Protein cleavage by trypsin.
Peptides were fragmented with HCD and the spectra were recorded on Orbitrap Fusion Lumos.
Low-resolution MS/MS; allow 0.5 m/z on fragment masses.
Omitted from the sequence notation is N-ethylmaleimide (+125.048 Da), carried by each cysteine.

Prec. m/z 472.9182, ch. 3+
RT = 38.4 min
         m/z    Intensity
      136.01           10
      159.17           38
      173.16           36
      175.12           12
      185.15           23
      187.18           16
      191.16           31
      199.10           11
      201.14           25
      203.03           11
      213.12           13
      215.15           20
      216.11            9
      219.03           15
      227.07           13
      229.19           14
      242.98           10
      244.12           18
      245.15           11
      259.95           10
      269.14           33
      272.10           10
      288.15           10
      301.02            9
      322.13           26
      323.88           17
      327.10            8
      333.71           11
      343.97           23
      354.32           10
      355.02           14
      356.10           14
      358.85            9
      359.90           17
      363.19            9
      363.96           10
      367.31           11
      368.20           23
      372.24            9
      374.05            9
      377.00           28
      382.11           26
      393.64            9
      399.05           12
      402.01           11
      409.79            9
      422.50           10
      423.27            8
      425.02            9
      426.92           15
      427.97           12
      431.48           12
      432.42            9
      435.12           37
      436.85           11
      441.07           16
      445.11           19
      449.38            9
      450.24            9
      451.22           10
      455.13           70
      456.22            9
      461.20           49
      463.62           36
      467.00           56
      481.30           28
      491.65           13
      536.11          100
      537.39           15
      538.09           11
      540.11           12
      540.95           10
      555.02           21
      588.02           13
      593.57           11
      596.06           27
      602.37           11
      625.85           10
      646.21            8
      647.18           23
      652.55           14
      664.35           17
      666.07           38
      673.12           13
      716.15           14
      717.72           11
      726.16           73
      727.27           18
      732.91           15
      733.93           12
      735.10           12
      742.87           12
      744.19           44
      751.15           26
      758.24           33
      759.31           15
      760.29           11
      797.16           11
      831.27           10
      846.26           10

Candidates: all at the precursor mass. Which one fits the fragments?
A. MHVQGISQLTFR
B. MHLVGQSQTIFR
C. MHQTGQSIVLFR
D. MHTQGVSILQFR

B - MHLVGQSQTIFR.

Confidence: confident
Peak labels: 536.11 y(4); 467.00 p-H2O³⁺; 666.07 b(6); 435.12 y(3); 269.14 b(2); 481.30 b(4); 382.11 b(3); 322.13 y(2); 664.35 y(5); 441.07 b(8)²⁺; 491.65 b(9)²⁺; 175.12 y(1); 333.71 b(6)²⁺; 538.09 b(5)